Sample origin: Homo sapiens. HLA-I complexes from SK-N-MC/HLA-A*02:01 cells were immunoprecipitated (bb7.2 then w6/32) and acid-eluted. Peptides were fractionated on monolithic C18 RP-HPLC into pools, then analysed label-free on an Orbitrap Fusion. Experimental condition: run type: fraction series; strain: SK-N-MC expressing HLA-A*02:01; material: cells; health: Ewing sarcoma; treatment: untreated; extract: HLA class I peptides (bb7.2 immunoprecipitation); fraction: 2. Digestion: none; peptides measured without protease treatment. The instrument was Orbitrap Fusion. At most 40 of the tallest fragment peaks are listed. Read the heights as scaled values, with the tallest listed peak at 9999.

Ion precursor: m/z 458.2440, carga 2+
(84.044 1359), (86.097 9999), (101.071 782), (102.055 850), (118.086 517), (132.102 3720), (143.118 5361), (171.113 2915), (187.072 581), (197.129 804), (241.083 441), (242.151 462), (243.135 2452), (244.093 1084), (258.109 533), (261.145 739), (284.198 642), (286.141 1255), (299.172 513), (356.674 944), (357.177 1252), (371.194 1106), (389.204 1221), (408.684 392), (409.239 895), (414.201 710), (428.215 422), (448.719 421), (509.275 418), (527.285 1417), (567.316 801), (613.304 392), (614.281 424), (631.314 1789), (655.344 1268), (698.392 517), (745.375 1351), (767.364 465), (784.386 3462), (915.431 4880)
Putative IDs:
* GLDAGLQEL [0.98]
Mods: none
Protein match: F-box/LRR-repeat protein 12 (FBXL12, Q9NXK8)
Residues: 193-201
Species: Homo sapiens
Measured neutral mass: 914.473 Da
Order taken from the database: G1-L2
Interpreted peaks: 132.102 = y1, 261.145 = y2, 389.204 = y3, 745.375 = y7, 171.113 = b2, 286.141 = b3, 357.177 = b4, 414.201 = b5, 527.285 = b6, 655.344 = b7, 784.386 = b8, 243.135 = y2-H2O, 371.194 = y3-H2O, 509.275 = b6-H2O, 767.364 = b8-NH3, 143.118 = a2, 187.072 = internal DA, 242.151 = internal LQ, 244.093 = internal DAG, 258.109 = internal QE, 299.172 = internal GLQ, 428.215 = internal GLQE, 84.044 = imm E-H2O, 86.097 = imm L/I, 101.071 = imm Q, 102.055 = imm E